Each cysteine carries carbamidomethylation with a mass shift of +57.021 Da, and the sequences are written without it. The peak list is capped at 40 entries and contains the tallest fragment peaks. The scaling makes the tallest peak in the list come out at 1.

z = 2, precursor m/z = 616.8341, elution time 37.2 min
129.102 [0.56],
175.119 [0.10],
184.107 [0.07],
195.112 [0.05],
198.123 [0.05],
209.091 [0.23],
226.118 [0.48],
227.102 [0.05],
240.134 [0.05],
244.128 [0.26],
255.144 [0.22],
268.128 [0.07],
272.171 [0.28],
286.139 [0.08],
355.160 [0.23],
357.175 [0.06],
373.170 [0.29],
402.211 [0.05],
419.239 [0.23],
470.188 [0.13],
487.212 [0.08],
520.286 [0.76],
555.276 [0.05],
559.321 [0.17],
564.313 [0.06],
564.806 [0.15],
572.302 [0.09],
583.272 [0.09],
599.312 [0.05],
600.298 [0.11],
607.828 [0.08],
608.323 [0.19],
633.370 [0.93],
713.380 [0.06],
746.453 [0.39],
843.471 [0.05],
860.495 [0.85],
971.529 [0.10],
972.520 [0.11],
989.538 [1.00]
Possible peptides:
#1 DKENLITFPR - 0.99
Modifications: none; Elemental formula: C55H89N15O17; Matched intensity: 84%; Precursor neutral mass: 1231.654 Da; Order taken from the database: none
Assigned peaks:
175.119  y(1)
272.171  y(2)
419.239  y(3)
520.286  y(4)
633.370  y(5)
746.453  y(6)
860.495  y(7)
989.538  y(8)
559.321  y(9)^2
244.128  b(2)
373.170  b(3)
487.212  b(4)
600.298  b(5)
713.380  b(6)
255.144  y(2)-NH3
402.211  y(3)-NH3
843.471  y(7)-NH3
971.529  y(8)-H2O
972.520  y(8)-NH3
226.118  b(2)-H2O
227.102  b(2)-NH3
355.160  b(3)-H2O
470.188  b(4)-NH3
583.272  b(5)-NH3
572.302  a(5)
607.828  precursor-H2O^2
608.323  precursor-NH3^2
357.175  int(ENL)

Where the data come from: The sample was prepared from Homo sapiens. Fragmented using HCD.